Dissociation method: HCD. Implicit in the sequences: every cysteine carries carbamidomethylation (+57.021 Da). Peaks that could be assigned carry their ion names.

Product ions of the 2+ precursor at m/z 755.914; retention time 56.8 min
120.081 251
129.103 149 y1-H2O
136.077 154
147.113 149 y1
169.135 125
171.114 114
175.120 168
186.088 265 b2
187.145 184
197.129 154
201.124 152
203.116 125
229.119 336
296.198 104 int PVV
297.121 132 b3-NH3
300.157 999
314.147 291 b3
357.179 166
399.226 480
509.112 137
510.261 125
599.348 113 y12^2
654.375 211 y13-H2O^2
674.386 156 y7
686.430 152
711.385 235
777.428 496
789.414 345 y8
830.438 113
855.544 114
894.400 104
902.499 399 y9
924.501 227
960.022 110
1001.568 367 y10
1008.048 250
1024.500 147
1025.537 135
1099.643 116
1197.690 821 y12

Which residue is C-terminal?
K, lysine.

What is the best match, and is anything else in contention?
ANQPVVIDNGSGVIK (near certain)